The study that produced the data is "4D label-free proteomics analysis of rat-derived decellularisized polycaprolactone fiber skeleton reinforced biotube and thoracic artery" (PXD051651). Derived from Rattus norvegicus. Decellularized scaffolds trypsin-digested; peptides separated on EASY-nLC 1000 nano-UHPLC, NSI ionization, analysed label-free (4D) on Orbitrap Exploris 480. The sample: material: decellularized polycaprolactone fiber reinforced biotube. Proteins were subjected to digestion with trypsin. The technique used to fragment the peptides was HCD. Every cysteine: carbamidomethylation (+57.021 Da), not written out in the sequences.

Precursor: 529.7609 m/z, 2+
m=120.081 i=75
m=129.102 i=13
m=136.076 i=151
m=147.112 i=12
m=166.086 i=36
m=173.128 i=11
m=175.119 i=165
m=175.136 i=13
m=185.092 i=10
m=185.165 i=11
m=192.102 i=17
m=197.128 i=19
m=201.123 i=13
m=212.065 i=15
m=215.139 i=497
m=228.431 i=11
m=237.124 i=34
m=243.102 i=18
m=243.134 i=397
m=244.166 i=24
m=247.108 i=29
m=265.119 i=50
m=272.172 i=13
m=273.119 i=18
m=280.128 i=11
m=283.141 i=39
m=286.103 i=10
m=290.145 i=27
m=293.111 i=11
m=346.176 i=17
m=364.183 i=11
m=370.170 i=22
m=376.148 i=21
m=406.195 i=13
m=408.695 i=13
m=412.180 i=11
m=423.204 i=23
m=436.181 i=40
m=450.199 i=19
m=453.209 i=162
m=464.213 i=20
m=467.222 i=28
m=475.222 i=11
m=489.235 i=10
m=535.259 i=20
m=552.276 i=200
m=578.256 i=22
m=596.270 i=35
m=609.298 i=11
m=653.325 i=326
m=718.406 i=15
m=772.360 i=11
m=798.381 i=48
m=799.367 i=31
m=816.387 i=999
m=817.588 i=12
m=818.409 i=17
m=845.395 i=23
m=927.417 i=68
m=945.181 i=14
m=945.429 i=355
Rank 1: IEYTVYDR, confident, 99%
Modifications: none; Formula: C48H71N11O16; Calculated mass: 1057.5080 Da; Cleavages seen: 7 of 7; Order not fixed by the main ion series: none
Ions assigned:
imm Y: 136.076
int TV-CO: 173.128
y1: 175.119
int TV: 201.123
a2: 215.139
int YT-CO: 237.124
b2: 243.134
int YT-H2O: 247.108
int YT: 265.119
y2-NH3: 273.119
y2: 290.145
int EY: 293.111
int YTV-H2O: 346.176
int YTV: 364.183
b3: 406.195
y6++: 408.695
y3-NH3: 436.181
y3: 453.209
y7-H2O++: 464.213
b4-H2O: 489.235
y4: 552.276
y5: 653.325
y6-H2O: 798.381
y6-NH3: 799.367
y6: 816.387
y7-H2O: 927.417
y7: 945.429